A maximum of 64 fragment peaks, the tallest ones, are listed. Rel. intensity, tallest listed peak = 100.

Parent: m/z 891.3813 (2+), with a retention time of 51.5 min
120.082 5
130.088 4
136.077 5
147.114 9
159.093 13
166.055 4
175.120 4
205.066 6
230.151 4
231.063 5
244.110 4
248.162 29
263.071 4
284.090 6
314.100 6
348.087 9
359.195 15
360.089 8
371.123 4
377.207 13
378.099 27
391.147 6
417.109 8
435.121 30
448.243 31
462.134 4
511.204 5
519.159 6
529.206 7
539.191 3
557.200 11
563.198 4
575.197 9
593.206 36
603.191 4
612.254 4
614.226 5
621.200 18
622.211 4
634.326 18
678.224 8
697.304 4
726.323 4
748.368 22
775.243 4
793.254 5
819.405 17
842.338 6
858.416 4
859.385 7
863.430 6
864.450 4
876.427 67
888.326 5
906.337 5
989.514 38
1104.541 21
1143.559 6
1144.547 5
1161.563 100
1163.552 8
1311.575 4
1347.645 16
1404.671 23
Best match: DDM[+15.9949]GWGDLGANWAETK, 99%
PTMs: oxidation on M3
Molecular formula: C76H108N20O28S
Intensity explained: 86%
Protein: Arylsulfatase G (ARSG, Q96EG1)
Observed mass: 1780.748 Da
Order taken from the database: none
Identified fragments:
120.082 5 unknown
130.088 4 y1-17
136.077 5 unknown
147.114 9 y1
159.093 13 immonium W
166.055 4 unknown
175.120 4 unknown
205.066 6 M[+15.9949]G internal
230.151 4 y2-18
231.063 5 b2
244.110 4 GW internal
248.162 29 y2
263.071 4 DM[+15.9949] internal
284.090 6 unknown
314.100 6 b3-64
348.087 9 unknown
359.195 15 y3-18
360.089 8 b3-18
371.123 4 b4-64
377.207 13 y3
378.099 27 b3
391.147 6 M[+15.9949]GW internal
417.109 8 b4-18
435.121 30 b4
448.243 31 y4
462.134 4 unknown
511.204 5 unknown
519.159 6 unknown
529.206 7 unknown
539.191 3 unknown
557.200 11 b5-64
563.198 4 unknown
575.197 9 unknown
593.206 36 a5
603.191 4 b5-18
612.254 4 unknown
614.226 5 b6-64
621.200 18 b5
622.211 4 unknown
634.326 18 y5
678.224 8 b6
697.304 4 unknown
726.323 4 unknown
748.368 22 y6
775.243 4 b7-18
793.254 5 b7
819.405 17 y7
842.338 6 b8-64
858.416 4 y8-18
859.385 7 parent-64(2+)
863.430 6 unknown
864.450 4 unknown
876.427 67 y8
888.326 5 b8-18
906.337 5 b8
989.514 38 y9
1104.541 21 y10
1143.559 6 y11-18
1144.547 5 unknown
1161.563 100 y11
1163.552 8 unknown
1311.575 4 unknown
1347.645 16 y12
1404.671 23 y13

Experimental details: Biological source: Homo sapiens. Frag. method: HCD.